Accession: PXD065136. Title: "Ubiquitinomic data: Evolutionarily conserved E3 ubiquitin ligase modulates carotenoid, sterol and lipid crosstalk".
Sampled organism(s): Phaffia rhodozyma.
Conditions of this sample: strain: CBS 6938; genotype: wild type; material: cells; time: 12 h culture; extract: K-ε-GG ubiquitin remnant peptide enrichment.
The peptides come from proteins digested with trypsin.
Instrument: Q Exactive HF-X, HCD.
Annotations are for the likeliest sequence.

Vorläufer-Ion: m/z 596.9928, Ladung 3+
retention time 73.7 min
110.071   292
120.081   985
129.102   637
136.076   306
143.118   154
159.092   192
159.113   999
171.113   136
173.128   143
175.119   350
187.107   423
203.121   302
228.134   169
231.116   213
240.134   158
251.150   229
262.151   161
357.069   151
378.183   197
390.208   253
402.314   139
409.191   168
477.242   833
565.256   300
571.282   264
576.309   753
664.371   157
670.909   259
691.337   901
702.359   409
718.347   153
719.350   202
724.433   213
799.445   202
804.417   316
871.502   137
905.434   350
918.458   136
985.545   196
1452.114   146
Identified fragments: {"159.113": "a2", "120.081": "imm(F)", "691.337": "y6", "477.242": "y4", "576.309": "y5", "187.107": "b2", "175.119": "y1", "804.417": "y7", "390.208": "y3", "724.433": "b8", "985.545": "b10", "228.134": "NL internal", "240.134": "PAA internal", "143.118": "GL-CO internal", "871.502": "b9", "918.458": "y8", "171.113": "GL internal"}
Rank 1: SVGLKPAAFNLDVSSQR (0.99)
Modifications: none | Monoisotopic mass: 1787.9530 Da | Error: +2.0 ppm | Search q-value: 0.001 | Protein match: Uncharacterized protein (A0A0F7SJJ2)